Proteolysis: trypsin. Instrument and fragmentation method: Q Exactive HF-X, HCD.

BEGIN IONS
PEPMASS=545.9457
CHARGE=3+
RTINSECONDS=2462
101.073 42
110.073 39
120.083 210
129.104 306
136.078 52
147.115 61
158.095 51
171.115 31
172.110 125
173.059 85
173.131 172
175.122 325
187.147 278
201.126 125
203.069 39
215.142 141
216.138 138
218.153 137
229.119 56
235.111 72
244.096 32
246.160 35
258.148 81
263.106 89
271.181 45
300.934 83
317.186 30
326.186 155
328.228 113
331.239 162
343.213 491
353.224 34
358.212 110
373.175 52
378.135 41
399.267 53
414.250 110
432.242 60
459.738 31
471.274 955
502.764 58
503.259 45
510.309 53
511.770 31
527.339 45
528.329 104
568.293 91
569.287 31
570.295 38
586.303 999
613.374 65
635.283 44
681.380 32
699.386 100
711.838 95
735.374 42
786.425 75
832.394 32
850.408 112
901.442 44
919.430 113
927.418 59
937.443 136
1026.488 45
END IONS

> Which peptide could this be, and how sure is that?
SKTGVDFDSLDGAPAR
Conf.: 99%

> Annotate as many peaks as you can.
immonium F at 120.083; y1-NH3 at 158.095; y3++ at 172.110; internal DG at 173.059; internal SL-CO at 173.131; y1 at 175.122; internal SL at 201.126; internal DS at 203.069; b2 at 216.138; internal DF-CO at 235.111; internal DGA at 244.096; y2 at 246.160; internal TGV at 258.148; internal DF at 263.106; b3 at 317.186; y3-NH3 at 326.186; y3 at 343.213; internal TGVD at 373.175; internal DFD at 378.135; y4 at 414.250; y5 at 471.274; y6-H2O at 568.293; b6-H2O at 570.295; y6 at 586.303; y7-H2O at 681.380; y7 at 699.386; b7 at 735.374; y8 at 786.425; b8-H2O at 832.394; b8 at 850.408; y9 at 901.442; b9-H2O at 919.430; b9 at 937.443

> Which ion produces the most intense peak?
m/z 586.303, ion y6, the last 6 residues (DGAPAR), charge 1+.

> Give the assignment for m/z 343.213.
The peak at m/z 343.213 is assigned to y3, which represents the last 3 residues (PAR), charge 1+.

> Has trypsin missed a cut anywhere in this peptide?
Yes; the enzyme missed 1, after K2.

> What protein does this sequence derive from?
PTS fructose transporter subunit IIC (CNY62_08395, A0A291BZ62, Brochothrix thermosphacta), residues 83 to 98; it is shared, with other genes numbering 1.